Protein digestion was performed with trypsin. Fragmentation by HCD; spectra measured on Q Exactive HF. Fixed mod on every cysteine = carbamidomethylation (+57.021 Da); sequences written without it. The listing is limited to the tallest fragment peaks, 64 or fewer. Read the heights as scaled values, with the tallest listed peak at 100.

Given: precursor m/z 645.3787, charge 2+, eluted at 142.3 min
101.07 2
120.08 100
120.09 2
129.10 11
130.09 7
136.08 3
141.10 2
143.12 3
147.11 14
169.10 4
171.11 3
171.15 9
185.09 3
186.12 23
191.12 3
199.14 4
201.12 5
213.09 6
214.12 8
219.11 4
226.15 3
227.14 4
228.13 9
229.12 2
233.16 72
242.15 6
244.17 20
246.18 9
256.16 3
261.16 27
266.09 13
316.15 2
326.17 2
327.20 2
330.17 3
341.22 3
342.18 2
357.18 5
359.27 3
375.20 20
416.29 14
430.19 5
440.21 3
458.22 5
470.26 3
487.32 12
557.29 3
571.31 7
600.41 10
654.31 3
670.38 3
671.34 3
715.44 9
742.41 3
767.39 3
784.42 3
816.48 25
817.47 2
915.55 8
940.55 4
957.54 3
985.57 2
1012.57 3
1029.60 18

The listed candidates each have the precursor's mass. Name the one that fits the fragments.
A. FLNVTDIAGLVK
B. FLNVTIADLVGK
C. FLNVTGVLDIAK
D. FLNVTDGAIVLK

FLNVTDIAGLVK, option A.

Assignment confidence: confident, 99%
Explained peaks:
* 120.08 = imm F
* 129.10 = y1-18
* 130.09 = y1-17
* 143.12 = int(GL-28)
* 147.11 = y1
* 171.11 = int(GL)
* 186.12 = int(NV-28)
* 201.12 = int(VT)
* 214.12 = int(NV)
* 228.13 = int(LN)
* 229.12 = int(DI)
* 233.16 = a2
* 242.15 = int(IAG)
* 246.18 = y2
* 261.16 = b2
* 316.15 = int(VTD)
* 327.20 = int(LNV)
* 341.22 = int(AGLV)
* 357.18 = int(DIAG)
* 359.27 = y3
* 375.20 = b3
* 416.29 = y4
* 487.32 = y5
* 600.41 = y6
* 715.44 = y7
* 816.48 = y8
* 915.55 = y9
* 1012.57 = y10-17
* 1029.60 = y10